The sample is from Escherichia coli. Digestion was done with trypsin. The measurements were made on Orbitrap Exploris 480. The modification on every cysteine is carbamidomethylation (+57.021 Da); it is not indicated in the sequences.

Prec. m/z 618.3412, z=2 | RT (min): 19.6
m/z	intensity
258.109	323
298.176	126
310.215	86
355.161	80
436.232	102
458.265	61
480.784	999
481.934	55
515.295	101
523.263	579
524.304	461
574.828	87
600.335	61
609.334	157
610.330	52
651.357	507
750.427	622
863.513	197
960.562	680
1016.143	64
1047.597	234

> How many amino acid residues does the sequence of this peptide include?
It has 11 residues.

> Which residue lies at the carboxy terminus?
Arginine, written R.

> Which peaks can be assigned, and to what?
* 436.23 = y3
* 523.26 = y4
* 651.36 = y5
* 750.43 = y6
* 863.51 = y7
* 960.56 = y8
* 480.78 = y8(2+)
* 1047.60 = y9
* 524.30 = y9(2+)
* 574.83 = y10(2+)
* 515.30 = y9-18(2+)
* 258.11 = b3-18
* 355.16 = b4-18
* 609.33 = p-18(2+)
* 298.18 = int(SPI)
* 310.22 = int(PIV)

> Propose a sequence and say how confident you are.
STSPIVKSFNR [99%]

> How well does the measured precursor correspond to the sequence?
Theoretical m/z = 618.3408, thus error = +0.7 ppm.